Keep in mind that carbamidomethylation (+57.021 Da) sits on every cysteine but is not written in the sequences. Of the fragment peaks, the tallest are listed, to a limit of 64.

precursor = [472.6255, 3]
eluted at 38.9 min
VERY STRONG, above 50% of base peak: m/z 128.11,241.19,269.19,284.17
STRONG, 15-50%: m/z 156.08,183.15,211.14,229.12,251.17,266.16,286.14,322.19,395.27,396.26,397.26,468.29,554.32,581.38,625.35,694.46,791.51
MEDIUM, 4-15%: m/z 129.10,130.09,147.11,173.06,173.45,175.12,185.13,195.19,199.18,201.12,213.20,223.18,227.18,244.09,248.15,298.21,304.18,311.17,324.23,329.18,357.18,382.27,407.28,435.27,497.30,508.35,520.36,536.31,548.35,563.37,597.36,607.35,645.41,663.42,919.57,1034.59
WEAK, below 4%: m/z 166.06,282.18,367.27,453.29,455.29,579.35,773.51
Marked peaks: 147.11 [y1 +K] | 284.17 [y2 +H] | 397.26 [y3 +I] | 468.29 [y4 +A] | 581.38 [y5 +I] | 694.46 [y6 +L] | 791.51 [y7 +P] | 396.26 [y7^2] | 919.57 [y9 +GA] | 1034.59 [y10 +D] | 269.19 [b2 +[+42.0106]-LL] | 382.27 [b3 +L] | 497.30 [b4 +D] | 554.32 [b5 +G] | 625.35 [b6 +A] | 129.10 [y1-H2O] | 130.09 [y1-NH3] | 266.16 [y2-H2O] | 536.31 [b5-H2O] | 607.35 [b6-H2O] | 128.11 [a1] | 241.19 [a2] | 597.36 [a6] | 173.06 [int. DG] | 183.15 [int. PL-CO] | 185.13 [int. IA] | 199.18 [int. LL-CO] | 201.12 [int. LD-CO] | 211.14 [int. PL] | 227.18 [int. LL] | 229.12 [int. LD] | 244.09 [int. DGA] | 282.18 [int. APL] | 286.14 [int. LDG] | 298.21 [int. LIA] | 322.19 [int. AIH] | 324.23 [int. PLI] | 357.18 [int. LDGA] | 395.27 [int. APLI] | 435.27 [int. IAIH] | 508.35 [int. PLIAI] | 645.41 [int. PLIAIH]
Hits: {"[+42.0106]-LLLDGAPLIAIHK": "fairly high"}
Mods: acetylation on the N-terminus
Chemical formula: C67H114N16O17
Error: -0.1 ppm
Intensity explained: 87%
Bond coverage: 11 of 12
Protein: Haloacid dehalogenase-like hydrolase domain-containing protein 2 (Hdhd2, Q3UGR5)
Location: 133-145
Precursor neutral mass: 1414.855 Da
Order not shown by the fragments: L1-L2

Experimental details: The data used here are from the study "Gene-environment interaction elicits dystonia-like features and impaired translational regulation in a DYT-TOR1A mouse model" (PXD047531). Source organism: Mus musculus. Recorded for this sample: material: cerebral cortex; treatment: naive (no nerve injury); fraction: 5. Digestion protease: trypsin. Recorded with HCD fragmentation (instrument: Orbitrap Fusion).